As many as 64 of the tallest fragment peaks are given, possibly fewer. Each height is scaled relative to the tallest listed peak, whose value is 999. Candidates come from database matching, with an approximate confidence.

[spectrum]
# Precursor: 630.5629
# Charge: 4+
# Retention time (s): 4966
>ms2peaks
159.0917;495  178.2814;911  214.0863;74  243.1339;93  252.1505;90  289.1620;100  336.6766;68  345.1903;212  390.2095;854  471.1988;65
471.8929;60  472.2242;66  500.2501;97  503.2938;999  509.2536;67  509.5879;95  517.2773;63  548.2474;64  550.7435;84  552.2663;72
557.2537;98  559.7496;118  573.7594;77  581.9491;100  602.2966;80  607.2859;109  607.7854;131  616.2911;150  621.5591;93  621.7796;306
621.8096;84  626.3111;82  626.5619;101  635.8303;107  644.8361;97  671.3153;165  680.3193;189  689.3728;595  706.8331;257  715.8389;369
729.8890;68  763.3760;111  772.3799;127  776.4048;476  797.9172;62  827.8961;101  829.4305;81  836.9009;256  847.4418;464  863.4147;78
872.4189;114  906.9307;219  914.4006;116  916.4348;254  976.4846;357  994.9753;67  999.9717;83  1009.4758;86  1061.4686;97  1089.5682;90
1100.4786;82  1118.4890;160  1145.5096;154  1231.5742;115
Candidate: GGTEVHFGEFGIQALEASWITNR, 99%
Precursor mass error: -0.6 ppm
Bonds covered: 13 of 22
Protein: Large ribosomal subunit protein uL16 (rplP, P14577)
Location: 23-45
Order not shown by the fragments: G1-E9, N22-R23
Peak assignments: 503.29: y4+, 390.21: y3+, 689.37: y5+, 159.09: immonium W, 776.40: y6+, 847.44: y7+, 715.84: b14++, 976.48: y8+, 706.83: b14-H2O++, 836.90: b16++, 906.93: b18-H2O++, 345.19: y5++, 680.32: b13++, 671.32: b13-H2O++, 1118.49: b11+, 616.29: b12++, 607.79: b12-H2O++ M+1, 772.38: b15++, 559.75: b11++, 914.40: b9+, 1231.57: b12+, 872.42: b17++, 763.38: b15-H2O++, 607.29: b12-H2O++, 635.83: y11-H2O++, 827.90: b16-H2O++, 626.56: parent-NH3++++ M+1, 289.16: y2+, 1061.47: b10+, 644.84: y11++, 243.13: int. LE, 252.15: y4++, 1089.57: y9+, 550.74: b11-H2O++, 999.97: b19-H2O++, 626.31: parent-NH3++++, 1100.48: b11-H2O+, 829.43: y7-H2O+, 863.41: b17-H2O++, 729.89: y13++, 336.68: y5-NH3++, 471.20: int. HFGE

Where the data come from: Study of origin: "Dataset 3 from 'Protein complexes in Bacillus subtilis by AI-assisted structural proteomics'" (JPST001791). The sample material stems from Bacillus subtilis subsp. subtilis str. 168. Recorded for this sample: strain: 168; material: cells, soluble proteome; treatment: in-cell crosslinking with DSSO; extract: crosslinked peptides enriched by cation exchange and size exclusion chromatography. Protease used: trypsin. The data come from Orbitrap Fusion Lumos.